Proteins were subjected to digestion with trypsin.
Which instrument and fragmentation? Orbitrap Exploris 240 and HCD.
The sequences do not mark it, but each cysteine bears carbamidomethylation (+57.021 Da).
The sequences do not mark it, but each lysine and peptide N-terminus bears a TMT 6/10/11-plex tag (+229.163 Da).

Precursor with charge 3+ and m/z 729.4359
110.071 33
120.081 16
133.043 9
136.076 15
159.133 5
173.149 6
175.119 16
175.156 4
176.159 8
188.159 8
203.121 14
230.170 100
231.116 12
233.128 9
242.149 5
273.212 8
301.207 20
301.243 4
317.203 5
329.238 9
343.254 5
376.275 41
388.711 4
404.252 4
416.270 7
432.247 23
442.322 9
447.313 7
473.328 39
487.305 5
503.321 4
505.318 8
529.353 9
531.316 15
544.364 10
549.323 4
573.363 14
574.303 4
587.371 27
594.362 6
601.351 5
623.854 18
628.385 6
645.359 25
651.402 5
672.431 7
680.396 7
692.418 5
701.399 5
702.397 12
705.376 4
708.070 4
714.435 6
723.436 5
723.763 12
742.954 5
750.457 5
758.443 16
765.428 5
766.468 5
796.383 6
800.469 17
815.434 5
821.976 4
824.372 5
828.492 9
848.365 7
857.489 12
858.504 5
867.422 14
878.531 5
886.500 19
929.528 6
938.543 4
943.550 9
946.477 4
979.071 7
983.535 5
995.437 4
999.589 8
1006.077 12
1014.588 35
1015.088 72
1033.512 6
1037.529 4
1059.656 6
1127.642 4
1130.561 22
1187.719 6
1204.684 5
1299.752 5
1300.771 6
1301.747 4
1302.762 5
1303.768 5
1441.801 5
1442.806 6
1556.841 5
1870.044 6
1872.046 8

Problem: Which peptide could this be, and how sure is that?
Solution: AMVNLQIQKDNPK, probability 99%

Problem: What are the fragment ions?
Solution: 230.170 intact tag; 273.212 a1; 301.207 b1; 376.275 y1; 404.252 a2; 432.247 b2; 473.328 y2; 503.321 a3; 531.316 b3; 587.371 y3; 594.362 y6^2; 601.351 int. QKD; 645.359 b4; 702.397 y4; 714.435 int. IQKD; 723.436 parent-H2O^3; 723.763 parent-NH3^3; 742.954 b9^2; 758.443 b5; 800.469 b10^2; 828.492 y10^2; 857.489 b11^2; 858.504 a6; 886.500 b6; 943.550 y12^2; 999.589 b7; 1059.656 y5; 1127.642 b8; 1187.719 y6

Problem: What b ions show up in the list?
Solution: b1, b2, b3, b4, b5, b6, b7, b8, b9, b10 and b11.

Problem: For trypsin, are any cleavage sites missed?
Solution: The chain stayed uncut after K9, which makes 1.

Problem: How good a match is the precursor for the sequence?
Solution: Theory gives m/z 729.4360; the error is then -0.1 ppm.